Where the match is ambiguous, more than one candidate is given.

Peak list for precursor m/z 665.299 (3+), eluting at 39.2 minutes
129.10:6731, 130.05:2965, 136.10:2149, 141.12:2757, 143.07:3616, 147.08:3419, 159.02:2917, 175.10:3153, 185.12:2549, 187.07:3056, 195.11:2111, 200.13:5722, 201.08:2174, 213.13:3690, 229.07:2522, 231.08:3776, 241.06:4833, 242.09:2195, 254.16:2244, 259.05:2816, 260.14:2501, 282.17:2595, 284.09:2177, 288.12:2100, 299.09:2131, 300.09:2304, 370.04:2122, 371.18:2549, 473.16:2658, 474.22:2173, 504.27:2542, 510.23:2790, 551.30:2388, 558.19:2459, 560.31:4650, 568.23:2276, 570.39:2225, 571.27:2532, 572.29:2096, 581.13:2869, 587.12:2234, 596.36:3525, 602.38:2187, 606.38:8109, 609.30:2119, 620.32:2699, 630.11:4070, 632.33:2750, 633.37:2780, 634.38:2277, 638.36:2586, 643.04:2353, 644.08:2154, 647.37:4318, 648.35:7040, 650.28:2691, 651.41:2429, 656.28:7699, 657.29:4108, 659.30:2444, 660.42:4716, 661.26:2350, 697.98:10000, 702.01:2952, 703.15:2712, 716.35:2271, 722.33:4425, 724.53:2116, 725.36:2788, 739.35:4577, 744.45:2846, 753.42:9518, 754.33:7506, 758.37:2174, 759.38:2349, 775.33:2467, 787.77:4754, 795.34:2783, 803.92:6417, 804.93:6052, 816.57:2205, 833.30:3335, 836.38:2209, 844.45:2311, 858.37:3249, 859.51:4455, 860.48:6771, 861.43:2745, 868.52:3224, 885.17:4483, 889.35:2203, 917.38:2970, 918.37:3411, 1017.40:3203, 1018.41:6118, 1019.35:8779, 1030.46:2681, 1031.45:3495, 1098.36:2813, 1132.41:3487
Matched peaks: 231.08 (a2) | 259.05 (b2) | 370.04 (b3-H2O) | 504.27 (y4) | 510.23 (y9^2+) | 560.31 (y10^2+) | 632.33 (y5) | 660.42 (y12^2+) | 753.42 (y14^2+) | 803.92 (y15^2+) | 868.52 (y16^2+) | 889.35 (y8) | 1018.41 (y9)
ID: EEETGEEATEDAAKKDEL (confidence 0.99)
Modified residues: none
Calculated mass: 1992.8648 Da
Share of listed intensity explained: 16%
Bonds covered: 9 of 17
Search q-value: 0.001
Protein's organism: Exaiptasia diaphana
Observed mass: 1992.875 Da

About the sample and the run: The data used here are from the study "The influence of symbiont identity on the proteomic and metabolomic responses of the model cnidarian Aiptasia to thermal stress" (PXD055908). This sample is of Exaiptasia diaphana origin. Experimental condition: material: host tissue fraction (symbionts removed). Enzyme used for proteolysis: trypsin. Which instrument and fragmentation? Orbitrap Fusion Lumos and HCD. Fragment masses are of low resolution, good to about 0.5 m/z.